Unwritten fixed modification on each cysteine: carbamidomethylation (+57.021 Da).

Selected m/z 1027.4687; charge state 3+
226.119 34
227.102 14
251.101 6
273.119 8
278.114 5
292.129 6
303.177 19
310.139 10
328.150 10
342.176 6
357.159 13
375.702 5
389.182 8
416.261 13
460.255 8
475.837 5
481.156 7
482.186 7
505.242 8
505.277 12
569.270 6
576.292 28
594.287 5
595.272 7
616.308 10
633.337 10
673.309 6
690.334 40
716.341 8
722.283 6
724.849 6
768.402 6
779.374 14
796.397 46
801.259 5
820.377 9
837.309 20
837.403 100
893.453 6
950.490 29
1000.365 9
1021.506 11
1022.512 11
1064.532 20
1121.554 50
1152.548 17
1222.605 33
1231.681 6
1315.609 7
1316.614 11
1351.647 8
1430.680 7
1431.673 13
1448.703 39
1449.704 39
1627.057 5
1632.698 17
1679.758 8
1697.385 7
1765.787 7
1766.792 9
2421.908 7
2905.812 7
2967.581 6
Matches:
1. KYNVQYPQMYSDDPETGNIFNCIQR: very high
Chemical formula: C134H198N36O44S2 | Monoisotopic mass: 3079.3804 Da | Matched intensity: 87% | Protein match: Glutathione S-transferase 3, mitochondrial (mgst3a, A0A8C4FA87) | Residues: 145-169 | Taxon: Dicentrarchus labrax | Measured neutral mass: 3079.384 Da | Residues whose order the peaks leave open: K1-V4, S11-D13, Q24-R25
Peak labels:
mz,ion
303.177,y2+
416.261,y3+
576.292,y4+
690.334,y5+
837.403,y6+
950.490,y7+
1064.532,y8+
1121.554,y9+
1222.605,y10+
1351.647,y11+
1448.703,y12+
724.849,y12++
1765.787,y15+
505.277,b4+
633.337,b5+
796.397,b6+
893.453,b7+
1021.506,b8+
1152.548,b9+
1315.609,b10+
1632.698,b13+
673.309,y5-NH3+
820.377,y6-NH3+
1430.680,y12-H2O+
1431.673,y12-NH3+
716.341,y12-NH3++
389.182,b3-NH3+
616.308,b5-NH3+
779.374,b6-NH3+
768.402,a6+
226.119,internal PQ
227.102,internal PE
251.101,internal YS
273.119,internal TGN
278.114,internal YN
292.129,internal QY
310.139,internal PET-H2O
328.150,internal PET
342.176,internal NVQ
357.159,internal PQM
481.156,internal YSDD
505.242,internal YNVQ
722.283,internal PQMYSD
1022.512,b8+ 13C
1316.614,b10+ 13C
1449.704,y12+ 13C
1766.792,y15+ 13C

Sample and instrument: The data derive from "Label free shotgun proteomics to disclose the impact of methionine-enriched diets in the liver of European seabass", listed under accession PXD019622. The sample was prepared from Dicentrarchus labrax. The sample: material: liver; time: 85 days of feeding. Cleaved with trypsin. Measurements were performed with Q Exactive as the instrument.